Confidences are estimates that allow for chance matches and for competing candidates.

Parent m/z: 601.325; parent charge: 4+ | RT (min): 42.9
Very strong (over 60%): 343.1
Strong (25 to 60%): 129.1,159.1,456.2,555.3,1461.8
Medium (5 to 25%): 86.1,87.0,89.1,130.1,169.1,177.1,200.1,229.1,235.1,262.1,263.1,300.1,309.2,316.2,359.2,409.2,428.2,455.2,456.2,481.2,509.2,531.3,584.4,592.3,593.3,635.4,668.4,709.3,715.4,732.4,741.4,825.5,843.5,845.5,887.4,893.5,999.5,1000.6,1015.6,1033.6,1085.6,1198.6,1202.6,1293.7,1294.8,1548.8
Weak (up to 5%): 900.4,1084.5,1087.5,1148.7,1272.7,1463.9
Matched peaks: b3 (343.1), b5 or b10²⁺ (555.3), b4 (456.2), y13 (1461.8), Imm-W (159.1), a1 or y1-H2O (129.1), y6 (715.4), y14 (1548.8), y11 (1293.7), Imm-L/I (86.1), a2 (200.1), b6 (668.4), y7 (843.5), y9 (999.5), b18²⁺ (1015.6), b16²⁺ (893.5), y9 13C (1000.6), y7-H2O (825.5), y11 13C (1294.8)
Proposed peptide: [+57.0215]-VADLVLWSPAFFGVKPNMIIK
Conf.: medium, 70%
Other possibilities: -

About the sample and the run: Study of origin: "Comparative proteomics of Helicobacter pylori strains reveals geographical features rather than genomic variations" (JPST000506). The sample: organism: Helicobacter pylori. Enzyme: trypsin. Expect fragment mass errors of up to 0.5 m/z.